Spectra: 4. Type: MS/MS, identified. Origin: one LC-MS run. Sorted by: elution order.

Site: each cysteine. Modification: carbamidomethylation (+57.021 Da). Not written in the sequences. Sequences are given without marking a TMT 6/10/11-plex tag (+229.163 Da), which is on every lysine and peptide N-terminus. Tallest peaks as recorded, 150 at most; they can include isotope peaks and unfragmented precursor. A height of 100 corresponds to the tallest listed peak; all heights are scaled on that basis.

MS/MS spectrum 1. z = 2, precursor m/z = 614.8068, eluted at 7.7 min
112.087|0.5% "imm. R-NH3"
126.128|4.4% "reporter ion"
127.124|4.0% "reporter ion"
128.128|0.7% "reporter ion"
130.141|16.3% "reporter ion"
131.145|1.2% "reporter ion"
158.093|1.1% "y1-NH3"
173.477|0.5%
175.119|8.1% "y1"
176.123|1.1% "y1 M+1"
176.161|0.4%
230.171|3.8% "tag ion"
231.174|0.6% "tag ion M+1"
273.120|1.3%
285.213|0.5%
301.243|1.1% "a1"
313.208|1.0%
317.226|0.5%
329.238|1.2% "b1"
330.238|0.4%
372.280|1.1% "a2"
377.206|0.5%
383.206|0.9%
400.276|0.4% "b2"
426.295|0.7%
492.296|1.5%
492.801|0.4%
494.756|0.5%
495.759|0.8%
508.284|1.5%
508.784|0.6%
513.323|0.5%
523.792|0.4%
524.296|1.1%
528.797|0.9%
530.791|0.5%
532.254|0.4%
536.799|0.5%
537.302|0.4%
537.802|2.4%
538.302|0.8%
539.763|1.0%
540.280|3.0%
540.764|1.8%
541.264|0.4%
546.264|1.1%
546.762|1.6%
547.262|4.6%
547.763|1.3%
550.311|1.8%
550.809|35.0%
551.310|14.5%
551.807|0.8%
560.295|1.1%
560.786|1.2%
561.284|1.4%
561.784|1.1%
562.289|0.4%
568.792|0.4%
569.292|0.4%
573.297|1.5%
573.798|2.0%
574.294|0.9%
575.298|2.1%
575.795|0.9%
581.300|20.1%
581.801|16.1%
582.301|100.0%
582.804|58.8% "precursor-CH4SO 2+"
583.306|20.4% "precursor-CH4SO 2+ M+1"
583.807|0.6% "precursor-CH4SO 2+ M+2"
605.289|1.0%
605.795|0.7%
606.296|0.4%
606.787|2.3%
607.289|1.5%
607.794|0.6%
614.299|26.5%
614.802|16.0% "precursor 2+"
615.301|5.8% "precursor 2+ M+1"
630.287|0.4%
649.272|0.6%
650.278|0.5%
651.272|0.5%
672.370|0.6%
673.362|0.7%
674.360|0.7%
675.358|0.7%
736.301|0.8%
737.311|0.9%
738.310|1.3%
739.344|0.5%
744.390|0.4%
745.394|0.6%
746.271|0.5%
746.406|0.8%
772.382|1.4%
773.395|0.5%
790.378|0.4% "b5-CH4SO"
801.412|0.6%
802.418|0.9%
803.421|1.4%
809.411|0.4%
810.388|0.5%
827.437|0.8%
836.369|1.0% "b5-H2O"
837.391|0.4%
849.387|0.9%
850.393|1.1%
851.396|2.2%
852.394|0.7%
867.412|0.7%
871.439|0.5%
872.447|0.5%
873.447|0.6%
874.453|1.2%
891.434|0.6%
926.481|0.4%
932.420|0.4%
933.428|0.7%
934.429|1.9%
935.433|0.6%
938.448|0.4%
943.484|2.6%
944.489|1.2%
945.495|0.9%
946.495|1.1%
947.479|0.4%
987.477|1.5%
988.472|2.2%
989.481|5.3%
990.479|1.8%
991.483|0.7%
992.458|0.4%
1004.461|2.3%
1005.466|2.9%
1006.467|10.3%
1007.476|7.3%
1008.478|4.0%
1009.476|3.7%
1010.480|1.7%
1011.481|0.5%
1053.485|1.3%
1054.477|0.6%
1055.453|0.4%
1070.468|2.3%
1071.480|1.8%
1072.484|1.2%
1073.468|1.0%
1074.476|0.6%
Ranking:
1) VACM(ox)M(ox)TVR (90%)

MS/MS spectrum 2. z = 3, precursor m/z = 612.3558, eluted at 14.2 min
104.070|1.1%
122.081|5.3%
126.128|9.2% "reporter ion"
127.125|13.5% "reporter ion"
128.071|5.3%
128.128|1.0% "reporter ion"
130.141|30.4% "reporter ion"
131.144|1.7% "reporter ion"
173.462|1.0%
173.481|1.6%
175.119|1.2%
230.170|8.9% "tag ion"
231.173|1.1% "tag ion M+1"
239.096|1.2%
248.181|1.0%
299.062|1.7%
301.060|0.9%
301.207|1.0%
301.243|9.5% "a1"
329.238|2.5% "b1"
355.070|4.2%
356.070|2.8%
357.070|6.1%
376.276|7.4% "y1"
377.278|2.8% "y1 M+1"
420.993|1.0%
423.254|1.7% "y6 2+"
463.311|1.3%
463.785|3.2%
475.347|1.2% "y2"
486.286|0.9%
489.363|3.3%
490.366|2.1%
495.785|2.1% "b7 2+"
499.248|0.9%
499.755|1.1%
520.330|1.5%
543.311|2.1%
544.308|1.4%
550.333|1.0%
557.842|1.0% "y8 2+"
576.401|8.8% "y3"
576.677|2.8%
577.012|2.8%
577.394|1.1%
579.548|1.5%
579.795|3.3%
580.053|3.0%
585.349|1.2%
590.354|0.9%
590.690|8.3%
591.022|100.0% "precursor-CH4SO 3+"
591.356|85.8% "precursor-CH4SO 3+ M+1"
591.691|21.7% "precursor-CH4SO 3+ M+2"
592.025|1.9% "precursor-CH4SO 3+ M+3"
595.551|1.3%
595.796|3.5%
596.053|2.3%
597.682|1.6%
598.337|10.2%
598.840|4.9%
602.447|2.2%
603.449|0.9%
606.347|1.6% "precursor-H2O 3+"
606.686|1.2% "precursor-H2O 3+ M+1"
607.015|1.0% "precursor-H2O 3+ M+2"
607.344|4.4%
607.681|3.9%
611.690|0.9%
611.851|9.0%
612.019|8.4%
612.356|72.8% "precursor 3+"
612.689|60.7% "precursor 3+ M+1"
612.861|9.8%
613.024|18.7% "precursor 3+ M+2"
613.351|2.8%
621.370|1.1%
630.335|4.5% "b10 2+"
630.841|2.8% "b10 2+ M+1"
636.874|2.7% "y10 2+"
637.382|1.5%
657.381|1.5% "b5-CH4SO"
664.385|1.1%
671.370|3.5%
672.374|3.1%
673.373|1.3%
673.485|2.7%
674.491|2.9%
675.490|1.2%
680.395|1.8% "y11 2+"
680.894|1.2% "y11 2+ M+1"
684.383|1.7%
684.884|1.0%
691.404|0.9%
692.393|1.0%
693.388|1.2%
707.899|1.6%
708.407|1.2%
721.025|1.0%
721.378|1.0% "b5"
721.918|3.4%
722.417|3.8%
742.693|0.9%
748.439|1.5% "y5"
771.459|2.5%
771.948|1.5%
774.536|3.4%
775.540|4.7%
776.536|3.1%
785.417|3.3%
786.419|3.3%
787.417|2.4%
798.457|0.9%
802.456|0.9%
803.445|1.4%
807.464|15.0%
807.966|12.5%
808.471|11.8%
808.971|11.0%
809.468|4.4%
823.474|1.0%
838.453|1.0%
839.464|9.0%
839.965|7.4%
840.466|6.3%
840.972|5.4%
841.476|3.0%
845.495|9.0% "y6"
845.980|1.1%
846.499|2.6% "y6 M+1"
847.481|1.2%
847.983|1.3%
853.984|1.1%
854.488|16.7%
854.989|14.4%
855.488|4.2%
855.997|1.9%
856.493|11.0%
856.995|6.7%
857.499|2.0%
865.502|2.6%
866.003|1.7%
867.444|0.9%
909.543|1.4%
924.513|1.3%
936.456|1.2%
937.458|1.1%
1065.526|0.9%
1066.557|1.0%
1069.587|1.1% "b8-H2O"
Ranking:
1) VM(ox)SGTLRPGDTVK (99%)

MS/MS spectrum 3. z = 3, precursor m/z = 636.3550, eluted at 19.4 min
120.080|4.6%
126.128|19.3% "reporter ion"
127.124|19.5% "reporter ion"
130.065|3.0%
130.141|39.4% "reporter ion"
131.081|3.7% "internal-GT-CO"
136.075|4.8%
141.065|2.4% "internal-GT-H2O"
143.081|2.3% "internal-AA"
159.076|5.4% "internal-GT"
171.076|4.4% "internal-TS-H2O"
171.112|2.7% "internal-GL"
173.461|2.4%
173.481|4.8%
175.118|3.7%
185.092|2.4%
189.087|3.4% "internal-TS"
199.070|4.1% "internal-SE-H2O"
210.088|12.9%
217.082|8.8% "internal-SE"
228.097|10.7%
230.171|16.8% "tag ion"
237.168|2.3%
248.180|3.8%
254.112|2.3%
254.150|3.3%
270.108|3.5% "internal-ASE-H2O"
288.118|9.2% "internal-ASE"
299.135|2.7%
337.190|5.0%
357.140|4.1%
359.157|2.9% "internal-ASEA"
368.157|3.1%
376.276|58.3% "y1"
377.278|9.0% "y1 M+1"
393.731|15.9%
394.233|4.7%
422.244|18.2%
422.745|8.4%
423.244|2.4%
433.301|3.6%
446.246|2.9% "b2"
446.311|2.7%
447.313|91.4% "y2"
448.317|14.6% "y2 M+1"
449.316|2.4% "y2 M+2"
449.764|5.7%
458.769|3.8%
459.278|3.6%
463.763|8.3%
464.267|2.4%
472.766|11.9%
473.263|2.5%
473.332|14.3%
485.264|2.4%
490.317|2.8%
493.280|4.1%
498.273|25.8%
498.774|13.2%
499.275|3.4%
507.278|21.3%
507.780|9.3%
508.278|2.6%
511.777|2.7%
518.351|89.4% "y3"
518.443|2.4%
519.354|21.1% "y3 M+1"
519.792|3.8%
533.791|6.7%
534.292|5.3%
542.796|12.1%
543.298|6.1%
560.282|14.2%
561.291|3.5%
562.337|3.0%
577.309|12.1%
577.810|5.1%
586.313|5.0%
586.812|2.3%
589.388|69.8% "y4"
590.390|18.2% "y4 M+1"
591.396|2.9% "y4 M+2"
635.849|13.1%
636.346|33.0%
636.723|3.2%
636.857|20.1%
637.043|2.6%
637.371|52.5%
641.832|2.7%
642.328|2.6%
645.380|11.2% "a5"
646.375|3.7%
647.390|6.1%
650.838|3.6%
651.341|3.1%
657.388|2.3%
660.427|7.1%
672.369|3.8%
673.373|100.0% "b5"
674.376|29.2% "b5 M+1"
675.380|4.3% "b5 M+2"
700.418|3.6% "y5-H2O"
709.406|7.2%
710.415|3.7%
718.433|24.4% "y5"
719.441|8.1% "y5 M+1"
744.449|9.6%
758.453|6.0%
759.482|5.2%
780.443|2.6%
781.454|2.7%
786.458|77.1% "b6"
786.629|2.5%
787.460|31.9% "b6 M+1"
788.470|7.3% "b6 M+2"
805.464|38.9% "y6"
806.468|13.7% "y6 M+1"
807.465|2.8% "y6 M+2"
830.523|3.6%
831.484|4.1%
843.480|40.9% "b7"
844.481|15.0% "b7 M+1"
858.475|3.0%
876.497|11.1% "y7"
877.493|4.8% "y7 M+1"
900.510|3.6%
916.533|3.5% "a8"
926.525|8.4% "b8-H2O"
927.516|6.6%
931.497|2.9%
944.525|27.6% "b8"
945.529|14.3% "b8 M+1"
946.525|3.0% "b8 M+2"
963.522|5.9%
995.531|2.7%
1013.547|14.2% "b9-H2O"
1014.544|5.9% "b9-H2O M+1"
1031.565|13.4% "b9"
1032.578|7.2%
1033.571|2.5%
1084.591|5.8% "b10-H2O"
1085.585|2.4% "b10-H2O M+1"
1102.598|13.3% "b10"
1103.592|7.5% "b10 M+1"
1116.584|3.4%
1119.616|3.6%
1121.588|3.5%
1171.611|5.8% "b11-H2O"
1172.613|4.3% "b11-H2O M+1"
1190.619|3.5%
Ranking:
1) SEGGLLGTSASEAAAK (99%)

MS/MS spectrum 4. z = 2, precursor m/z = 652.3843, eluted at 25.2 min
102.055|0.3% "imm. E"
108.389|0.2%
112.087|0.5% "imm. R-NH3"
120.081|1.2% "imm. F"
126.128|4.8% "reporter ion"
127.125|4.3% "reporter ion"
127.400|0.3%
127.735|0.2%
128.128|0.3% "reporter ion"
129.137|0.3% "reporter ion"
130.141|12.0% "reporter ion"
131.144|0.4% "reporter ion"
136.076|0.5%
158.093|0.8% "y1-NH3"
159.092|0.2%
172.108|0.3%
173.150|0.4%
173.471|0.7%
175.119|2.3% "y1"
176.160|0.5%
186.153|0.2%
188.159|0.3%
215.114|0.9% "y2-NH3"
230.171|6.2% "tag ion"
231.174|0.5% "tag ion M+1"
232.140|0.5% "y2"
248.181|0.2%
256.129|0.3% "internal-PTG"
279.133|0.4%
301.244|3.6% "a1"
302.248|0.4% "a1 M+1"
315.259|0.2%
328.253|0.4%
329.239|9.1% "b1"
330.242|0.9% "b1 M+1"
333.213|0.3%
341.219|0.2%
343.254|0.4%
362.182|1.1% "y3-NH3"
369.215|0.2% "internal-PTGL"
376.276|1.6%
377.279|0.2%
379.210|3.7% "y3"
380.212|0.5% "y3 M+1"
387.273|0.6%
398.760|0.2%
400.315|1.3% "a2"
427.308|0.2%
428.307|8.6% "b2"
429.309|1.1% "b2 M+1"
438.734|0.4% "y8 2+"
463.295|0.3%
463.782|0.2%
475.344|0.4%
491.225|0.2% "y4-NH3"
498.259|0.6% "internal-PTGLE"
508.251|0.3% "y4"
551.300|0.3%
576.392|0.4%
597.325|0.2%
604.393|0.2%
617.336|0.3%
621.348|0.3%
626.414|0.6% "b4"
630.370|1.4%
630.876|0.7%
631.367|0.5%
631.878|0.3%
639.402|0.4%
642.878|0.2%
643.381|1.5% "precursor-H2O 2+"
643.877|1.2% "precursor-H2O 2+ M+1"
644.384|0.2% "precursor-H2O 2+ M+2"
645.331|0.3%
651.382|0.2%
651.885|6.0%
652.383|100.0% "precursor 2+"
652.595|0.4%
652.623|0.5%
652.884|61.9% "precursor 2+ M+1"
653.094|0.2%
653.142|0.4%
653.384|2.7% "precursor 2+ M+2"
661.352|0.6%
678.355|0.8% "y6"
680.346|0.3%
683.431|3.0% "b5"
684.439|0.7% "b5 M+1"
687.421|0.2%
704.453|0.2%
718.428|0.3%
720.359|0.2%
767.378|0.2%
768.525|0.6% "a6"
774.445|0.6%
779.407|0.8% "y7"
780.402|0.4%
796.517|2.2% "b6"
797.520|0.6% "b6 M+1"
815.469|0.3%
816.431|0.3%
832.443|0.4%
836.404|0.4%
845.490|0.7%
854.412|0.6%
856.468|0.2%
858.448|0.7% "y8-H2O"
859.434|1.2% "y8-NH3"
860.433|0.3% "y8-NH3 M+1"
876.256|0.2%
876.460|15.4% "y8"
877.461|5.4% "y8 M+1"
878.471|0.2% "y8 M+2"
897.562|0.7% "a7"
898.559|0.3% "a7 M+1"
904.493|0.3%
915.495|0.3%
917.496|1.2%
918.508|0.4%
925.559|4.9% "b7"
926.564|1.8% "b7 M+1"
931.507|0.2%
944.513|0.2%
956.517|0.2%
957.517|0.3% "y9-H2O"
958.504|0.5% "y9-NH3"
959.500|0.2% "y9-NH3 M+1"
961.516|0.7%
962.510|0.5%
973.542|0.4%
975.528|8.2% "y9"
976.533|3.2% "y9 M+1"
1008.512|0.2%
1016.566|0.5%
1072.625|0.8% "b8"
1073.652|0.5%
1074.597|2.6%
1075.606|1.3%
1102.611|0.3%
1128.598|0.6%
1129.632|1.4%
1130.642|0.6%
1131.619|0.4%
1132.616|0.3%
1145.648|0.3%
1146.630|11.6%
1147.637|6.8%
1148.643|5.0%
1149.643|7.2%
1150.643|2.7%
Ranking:
1) VVPTGLEFGR (99%)

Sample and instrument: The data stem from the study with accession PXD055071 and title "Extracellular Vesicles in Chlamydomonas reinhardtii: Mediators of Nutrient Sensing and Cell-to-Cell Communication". Sample organism: Chlamydomonas reinhardtii. Sample conditions: material: extracellular vesicles from culture medium. The sample was digested using trypsin. Fragment spectra were generated by HCD and measured on Orbitrap Fusion.